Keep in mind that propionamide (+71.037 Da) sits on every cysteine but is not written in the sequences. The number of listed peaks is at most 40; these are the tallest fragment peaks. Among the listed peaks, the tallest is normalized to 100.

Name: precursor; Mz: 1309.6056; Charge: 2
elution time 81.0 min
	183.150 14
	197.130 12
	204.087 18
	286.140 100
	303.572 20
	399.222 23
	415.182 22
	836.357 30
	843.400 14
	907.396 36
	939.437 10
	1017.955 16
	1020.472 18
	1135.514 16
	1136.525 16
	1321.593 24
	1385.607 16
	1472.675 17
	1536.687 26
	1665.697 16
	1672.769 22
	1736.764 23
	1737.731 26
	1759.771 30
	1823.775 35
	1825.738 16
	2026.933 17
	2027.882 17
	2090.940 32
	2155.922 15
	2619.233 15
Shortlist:
1. GVEIEGPLSAETNWDIAHM(+15.99)ISGFE, very high
Molecular formula: C115H172N28O40S
Calculated mass: 2617.2006 Da
Error: -1.5 ppm
Intensity explained: 62%
Cleavages seen: 12 of 23
Protein match: Proteasome subunit beta type-4 (PSMB4, Q3T108)
Fragment assignments:
	183.150 14 = unassigned
	197.130 12 = unassigned
	204.087 18 = unassigned
	286.140 100 = b3
	303.572 20 = unassigned
	399.222 23 = b4
	415.182 22 = unassigned
	836.357 30 = y7
	843.400 14 = y8-CH4SO
	907.396 36 = y8
	939.437 10 = unassigned
	1017.955 16 = unassigned
	1020.472 18 = y9
	1135.514 16 = y10
	1136.525 16 = y10+i
	1321.593 24 = y11
	1385.607 16 = unassigned
	1472.675 17 = y13-CH4SO
	1536.687 26 = y13
	1665.697 16 = y14
	1672.769 22 = unassigned
	1736.764 23 = y15
	1737.731 26 = unassigned
	1759.771 30 = unassigned
	1823.775 35 = y16
	1825.738 16 = unassigned
	2026.933 17 = y19-CH4SO
	2027.882 17 = unassigned
	2090.940 32 = y19
	2155.922 15 = unassigned
	2619.233 15 = unassigned

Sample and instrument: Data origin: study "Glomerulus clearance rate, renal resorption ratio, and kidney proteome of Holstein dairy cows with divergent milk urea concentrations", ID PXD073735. Sample: Bos taurus. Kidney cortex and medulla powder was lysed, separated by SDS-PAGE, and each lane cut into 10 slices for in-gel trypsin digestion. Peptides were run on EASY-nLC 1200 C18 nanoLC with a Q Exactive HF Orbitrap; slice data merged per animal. Sample conditions: strain: German Holstein; material: kidney cortex and medulla; medium: total mixed ration, 15% crude protein. Enzyme used for proteolysis: trypsin. The mass spectrometer used for acquisition was Q Exactive HF.